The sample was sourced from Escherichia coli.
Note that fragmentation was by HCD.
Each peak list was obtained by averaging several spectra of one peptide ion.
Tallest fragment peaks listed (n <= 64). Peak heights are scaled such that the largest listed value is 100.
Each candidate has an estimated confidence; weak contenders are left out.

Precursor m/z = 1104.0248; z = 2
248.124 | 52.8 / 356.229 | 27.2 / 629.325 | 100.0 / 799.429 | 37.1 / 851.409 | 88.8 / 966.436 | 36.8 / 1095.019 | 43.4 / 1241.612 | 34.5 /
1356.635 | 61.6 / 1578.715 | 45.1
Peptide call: KVQTGDGINNDVDTKTDGTTQ - fairly confident
PTMs: none | Molecular formula: C88H147N27O39 | Calculated monoisotopic mass: 2206.0349 Da | Intensity explained: 100% | Bond coverage: 6 of 20 | Source protein: Uncharacterized protein YbgS (ybgS, P0AAV6) | Taxon: Escherichia coli | Order not fixed by the main ion series: K1-Q3, T4-D6, G7-I8, N9-V12, T14-T19, T20-Q21
Fragment matches:
y2	248.124
y8	851.409
y9	966.436
y15	1578.715
b3	356.229
b6	629.325
b8	799.429
b12	1241.612
b13	1356.635
parent-18^2	1095.019